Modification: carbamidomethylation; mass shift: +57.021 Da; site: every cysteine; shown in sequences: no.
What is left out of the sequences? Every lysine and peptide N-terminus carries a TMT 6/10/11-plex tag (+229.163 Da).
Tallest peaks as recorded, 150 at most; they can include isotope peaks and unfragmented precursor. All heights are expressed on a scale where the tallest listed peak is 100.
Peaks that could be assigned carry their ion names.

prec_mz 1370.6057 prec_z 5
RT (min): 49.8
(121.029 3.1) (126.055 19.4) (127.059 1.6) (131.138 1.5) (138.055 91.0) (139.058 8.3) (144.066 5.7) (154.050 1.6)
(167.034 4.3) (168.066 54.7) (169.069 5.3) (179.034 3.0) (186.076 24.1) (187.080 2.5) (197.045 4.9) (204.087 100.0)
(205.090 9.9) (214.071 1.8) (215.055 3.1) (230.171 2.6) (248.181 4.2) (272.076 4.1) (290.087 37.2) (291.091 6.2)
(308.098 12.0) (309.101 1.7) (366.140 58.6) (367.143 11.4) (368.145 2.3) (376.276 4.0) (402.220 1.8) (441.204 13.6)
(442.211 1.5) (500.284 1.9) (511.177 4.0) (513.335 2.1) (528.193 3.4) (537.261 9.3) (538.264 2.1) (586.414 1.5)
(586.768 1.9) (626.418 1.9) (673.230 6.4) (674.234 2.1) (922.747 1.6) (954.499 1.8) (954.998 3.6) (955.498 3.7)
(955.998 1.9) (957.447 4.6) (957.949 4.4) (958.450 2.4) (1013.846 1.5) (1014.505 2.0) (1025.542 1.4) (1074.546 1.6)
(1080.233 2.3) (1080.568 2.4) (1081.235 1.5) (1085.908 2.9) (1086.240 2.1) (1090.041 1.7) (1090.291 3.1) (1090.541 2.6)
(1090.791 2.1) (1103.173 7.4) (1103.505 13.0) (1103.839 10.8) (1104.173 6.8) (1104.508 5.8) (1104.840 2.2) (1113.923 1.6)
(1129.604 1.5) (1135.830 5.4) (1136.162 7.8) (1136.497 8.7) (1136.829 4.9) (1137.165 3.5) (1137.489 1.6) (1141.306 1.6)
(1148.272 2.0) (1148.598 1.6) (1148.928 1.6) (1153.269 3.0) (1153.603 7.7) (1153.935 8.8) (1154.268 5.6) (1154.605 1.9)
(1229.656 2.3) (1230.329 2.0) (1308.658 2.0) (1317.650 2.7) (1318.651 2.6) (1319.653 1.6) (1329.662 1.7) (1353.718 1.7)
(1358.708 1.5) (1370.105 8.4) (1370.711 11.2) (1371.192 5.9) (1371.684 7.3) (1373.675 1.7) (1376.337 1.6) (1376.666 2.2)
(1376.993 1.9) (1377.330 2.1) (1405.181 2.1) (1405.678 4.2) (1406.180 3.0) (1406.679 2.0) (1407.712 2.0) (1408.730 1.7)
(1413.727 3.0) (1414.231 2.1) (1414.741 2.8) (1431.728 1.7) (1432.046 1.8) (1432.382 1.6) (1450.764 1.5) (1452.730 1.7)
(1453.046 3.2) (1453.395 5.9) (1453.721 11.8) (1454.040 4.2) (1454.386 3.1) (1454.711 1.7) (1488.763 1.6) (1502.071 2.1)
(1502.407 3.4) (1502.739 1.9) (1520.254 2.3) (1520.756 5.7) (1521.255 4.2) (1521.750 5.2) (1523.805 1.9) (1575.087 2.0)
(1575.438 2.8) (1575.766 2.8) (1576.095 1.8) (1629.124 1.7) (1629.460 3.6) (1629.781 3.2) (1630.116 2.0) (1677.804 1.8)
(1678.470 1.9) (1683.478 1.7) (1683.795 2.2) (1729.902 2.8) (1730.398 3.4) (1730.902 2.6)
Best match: unassigned
Precursor neutral mass: 6847.992 Da

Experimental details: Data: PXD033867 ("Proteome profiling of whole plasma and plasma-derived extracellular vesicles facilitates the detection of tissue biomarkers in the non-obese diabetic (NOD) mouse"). organism=Mus musculus. The proteins had been digested by trypsin. MS2 spectra: HCD, acquired on Q Exactive HF.